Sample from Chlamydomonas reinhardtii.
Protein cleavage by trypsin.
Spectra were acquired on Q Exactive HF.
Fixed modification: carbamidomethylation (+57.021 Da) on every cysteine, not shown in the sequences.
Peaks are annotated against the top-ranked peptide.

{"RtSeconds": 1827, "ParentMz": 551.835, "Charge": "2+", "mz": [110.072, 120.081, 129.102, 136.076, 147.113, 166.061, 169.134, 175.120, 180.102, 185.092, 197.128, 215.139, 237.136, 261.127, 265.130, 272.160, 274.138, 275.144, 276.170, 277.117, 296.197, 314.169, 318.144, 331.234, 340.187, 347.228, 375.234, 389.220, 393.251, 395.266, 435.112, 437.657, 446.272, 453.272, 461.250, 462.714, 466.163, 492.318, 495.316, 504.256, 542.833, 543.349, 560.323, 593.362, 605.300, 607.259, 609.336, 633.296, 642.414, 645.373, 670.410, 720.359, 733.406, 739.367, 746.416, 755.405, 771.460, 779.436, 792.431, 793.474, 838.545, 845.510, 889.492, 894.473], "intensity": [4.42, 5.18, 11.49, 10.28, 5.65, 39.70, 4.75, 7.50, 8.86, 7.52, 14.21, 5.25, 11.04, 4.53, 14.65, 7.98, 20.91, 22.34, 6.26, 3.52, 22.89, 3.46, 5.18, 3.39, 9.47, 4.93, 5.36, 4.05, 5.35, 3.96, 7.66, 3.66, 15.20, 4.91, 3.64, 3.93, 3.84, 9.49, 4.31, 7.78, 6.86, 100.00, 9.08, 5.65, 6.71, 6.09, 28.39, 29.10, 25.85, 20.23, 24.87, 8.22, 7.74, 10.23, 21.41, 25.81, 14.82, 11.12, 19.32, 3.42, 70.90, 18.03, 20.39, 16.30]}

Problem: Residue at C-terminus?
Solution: K = lysine.

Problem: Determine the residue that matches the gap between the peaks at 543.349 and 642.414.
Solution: The difference is 99.065, which corresponds to valine (V), residue mass 99.068.

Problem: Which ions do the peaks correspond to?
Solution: {"H immonium": 110.07, "y1-H2O": 129.10, "y1": 147.11, "b1": 166.06, "a2": 237.14, "b2": 265.13, "internal VPV": 296.20, "y3": 347.23, "internal PVVP": 393.25, "internal VPVV": 395.27, "b4": 461.25, "internal PVVPV": 492.32, "precursor-H2O^2+": 542.83, "y5": 543.35, "b5": 560.32, "y6": 642.41, "y8": 838.55}

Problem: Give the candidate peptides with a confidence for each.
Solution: [Formyl]-HVPVVPVVTK (90%)